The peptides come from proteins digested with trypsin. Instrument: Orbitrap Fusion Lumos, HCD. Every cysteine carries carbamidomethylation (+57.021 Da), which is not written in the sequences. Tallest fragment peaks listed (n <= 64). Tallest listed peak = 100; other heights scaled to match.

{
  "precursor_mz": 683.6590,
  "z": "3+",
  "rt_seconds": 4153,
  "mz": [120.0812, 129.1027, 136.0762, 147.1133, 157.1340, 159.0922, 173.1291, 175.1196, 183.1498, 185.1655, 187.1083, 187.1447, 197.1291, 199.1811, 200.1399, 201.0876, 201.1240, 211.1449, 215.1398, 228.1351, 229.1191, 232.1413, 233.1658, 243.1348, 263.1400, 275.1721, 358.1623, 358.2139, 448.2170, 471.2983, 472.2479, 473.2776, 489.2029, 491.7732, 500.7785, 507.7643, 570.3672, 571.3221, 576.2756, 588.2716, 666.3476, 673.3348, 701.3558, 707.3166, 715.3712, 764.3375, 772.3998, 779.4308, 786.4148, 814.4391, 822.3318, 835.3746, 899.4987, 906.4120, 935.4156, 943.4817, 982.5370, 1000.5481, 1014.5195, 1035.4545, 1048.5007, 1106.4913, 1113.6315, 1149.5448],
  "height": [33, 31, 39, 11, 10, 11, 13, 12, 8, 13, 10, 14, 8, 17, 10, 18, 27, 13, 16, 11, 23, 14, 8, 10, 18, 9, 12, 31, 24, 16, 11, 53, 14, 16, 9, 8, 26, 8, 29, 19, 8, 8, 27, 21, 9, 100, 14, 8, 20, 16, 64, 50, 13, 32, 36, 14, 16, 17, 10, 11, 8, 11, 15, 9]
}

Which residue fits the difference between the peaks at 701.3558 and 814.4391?
Observed 113.0833, residue mass 113.0841, matched to leucine or isoleucine (L/I).

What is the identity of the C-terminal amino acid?
Residue: arginine (R).

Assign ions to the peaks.
y1 +R = 175.12; y2 +G = 232.14; y4 +SE = 448.22; y5 +Q = 576.28; y6 +M = 707.32; y7 +G = 764.34; y8 +A = 835.37; y9 +A = 906.41; y10 +E = 1035.45; y11 +A = 1106.49; b2 +VE = 229.12; b3 +E = 358.16; b4 +M = 489.20; b5 +V = 588.27; b6 +L = 701.36; b7 +I = 814.44; b8 +E = 943.48; b9 +A = 1014.52; a2 = 201.12

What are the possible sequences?
VEEMVLIEAEAAGMQSEGR (confidence 0.99)

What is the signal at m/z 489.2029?
m/z 489.2029 is due to b4, that is, the first 4 residues (VEEM), charge 1+.